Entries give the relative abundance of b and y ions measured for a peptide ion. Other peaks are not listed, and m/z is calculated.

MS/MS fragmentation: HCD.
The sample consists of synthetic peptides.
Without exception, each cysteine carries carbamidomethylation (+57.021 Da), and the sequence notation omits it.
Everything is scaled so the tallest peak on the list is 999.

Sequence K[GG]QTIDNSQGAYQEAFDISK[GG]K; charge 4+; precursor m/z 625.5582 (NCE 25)
147.113 40 y1
293.171 10 b4++
295.187 30 y4++
350.685 30 b5++
352.701 20 y5++
371.204 110 b2
389.251 30 y2
407.706 70 b6++
426.235 120 y6++
451.222 280 b7++
461.753 30 y7++
472.251 80 b3
476.283 280 y3
490.912 20 y12+++
515.252 70 b8++
533.599 40 y13+++
543.762 50 b9++
562.609 50 y14+++
579.281 30 b10++
585.336 140 b4
589.367 180 y4
590.304 60 y9++
660.813 50 b11++
671.836 210 y10++
700.362 180 b5
704.394 400 y5
707.354 130 y11++
710.343 20 y18+++
724.842 50 b12++
735.865 999 y12++
789.363 100 b13++
799.894 180 y13++
814.405 190 b6
824.882 40 b14++
843.410 130 y14++
851.462 360 y6
900.432 40 y15++
901.437 100 b7
922.499 150 y7
955.929 20 b16++
957.945 40 y16++
1029.496 20 b8
1051.542 130 y8
1157.555 20 b10
1179.600 30 y9
1342.664 20 y10

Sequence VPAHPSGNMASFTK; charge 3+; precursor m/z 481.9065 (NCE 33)
147.113 260 y1
197.128 50 b2
241.634 10 y4++
248.160 310 y2
342.673 20 y6++
395.229 140 y3
405.224 100 b4
482.261 529 y4
520.247 270 y10++
553.298 440 y5
588.777 260 y11++
624.296 50 y12++
649.303 20 b13++
672.822 549 y13++
684.339 130 y6
760.374 200 b8
798.381 30 y7
855.403 130 y8
891.414 30 b9
942.435 160 y9
1039.488 999 y10

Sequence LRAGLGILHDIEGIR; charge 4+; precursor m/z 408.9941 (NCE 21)
175.119 40 y1
199.629 10 b4++
256.171 40 b5++
270.192 20 b2
284.682 30 b6++
288.203 10 y2
341.230 20 b3
345.224 240 y3
355.873 40 y9+++
374.880 20 y10+++
398.251 420 b4
412.575 20 y11+++
420.222 200 y7++
455.261 30 y13+++
466.295 10 b9++
474.267 100 y4
476.764 719 y8++
507.295 60 y14+++
511.335 230 b5
523.809 140 b10++
533.306 150 y9++
561.817 999 y10++
568.357 350 b6
580.351 170 b11++
587.351 40 y5
618.359 10 y11++
681.441 20 b7
702.378 140 y6
839.437 50 y7

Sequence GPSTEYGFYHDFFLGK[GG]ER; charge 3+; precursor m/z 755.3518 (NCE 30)
155.081 689 b2
175.119 190 y1
242.114 340 b3
304.162 100 y2
343.161 70 b4
358.706 30 y5++
432.240 20 y6++
472.204 60 b5
546.299 100 y3
570.243 30 b10++
603.321 809 y4
627.757 40 b11++
631.817 480 y9++
713.349 250 y10++
716.405 500 y5
786.883 150 y11++
815.394 689 y12++
863.473 460 y6
896.926 999 y13++
961.447 500 y14++
1010.542 470 y7
1011.971 529 y15++
1055.487 779 y16++
1125.569 549 y8
1262.628 300 y9
1425.691 120 y10
1629.781 30 y12

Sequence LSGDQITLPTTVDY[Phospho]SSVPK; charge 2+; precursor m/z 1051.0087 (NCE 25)
244.166 180 y2
373.172 20 b4
501.230 110 b5
517.298 20 y5
614.314 120 b6
715.362 150 b7
760.328 30 y6
828.446 250 b8
875.355 60 y7
974.423 30 y8
1075.471 40 y9
1176.518 20 y10
1273.571 999 y11
1386.655 130 y12
1487.703 240 y13
1600.787 30 y14